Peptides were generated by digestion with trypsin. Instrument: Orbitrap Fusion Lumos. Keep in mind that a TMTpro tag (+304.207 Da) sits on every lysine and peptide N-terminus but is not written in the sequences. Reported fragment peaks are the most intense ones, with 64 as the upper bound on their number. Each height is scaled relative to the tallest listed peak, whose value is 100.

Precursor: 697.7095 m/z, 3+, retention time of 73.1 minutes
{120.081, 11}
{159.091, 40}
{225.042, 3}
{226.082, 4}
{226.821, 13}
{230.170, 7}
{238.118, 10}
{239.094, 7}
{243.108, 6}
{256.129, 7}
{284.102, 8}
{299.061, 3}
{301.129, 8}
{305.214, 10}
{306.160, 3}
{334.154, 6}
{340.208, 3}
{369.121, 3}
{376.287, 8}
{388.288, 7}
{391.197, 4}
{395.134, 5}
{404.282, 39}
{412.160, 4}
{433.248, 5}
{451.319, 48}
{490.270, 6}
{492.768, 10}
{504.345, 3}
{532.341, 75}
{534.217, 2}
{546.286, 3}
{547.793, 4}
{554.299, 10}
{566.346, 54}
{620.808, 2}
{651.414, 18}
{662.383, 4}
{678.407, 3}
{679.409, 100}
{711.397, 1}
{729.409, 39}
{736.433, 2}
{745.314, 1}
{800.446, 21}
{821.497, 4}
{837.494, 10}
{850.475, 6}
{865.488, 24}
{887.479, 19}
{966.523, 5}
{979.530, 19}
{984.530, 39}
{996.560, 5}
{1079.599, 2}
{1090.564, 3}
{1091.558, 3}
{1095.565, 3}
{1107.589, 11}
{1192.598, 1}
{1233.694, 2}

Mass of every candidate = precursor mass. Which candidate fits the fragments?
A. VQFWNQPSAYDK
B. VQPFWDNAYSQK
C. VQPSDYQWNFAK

Pick A, VQFWNQPSAYDK. The b and y ion matches total 13 for A, 3 for B and 3 for C.

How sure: 99%
What each peak is:
  451.319 y1
  566.346 y2
  729.409 y3
  800.446 y4
  887.479 y5
  984.530 y6
  492.768 y6²⁺
  404.282 b1
  532.341 b2
  679.409 b3
  865.488 b4
  979.530 b5
  1107.589 b6
  711.397 y3-H2O
  966.523 y6-H2O
  1095.565 y7-NH3
  547.793 y7-H2O²⁺
  662.383 b3-NH3
  1090.564 b6-NH3
  376.287 a1
  504.345 a2
  651.414 a3
  837.494 a4
  1079.599 a6
  238.118 internal-PSA-H2O
  243.108 internal-NQ
  256.129 internal-PSA
  301.129 internal-WN
  306.160 internal-FW-CO
  334.154 internal-FW
  534.217 internal-PSAYD
  120.081 Imm-F
  159.091 Imm-W
  305.214 tag ion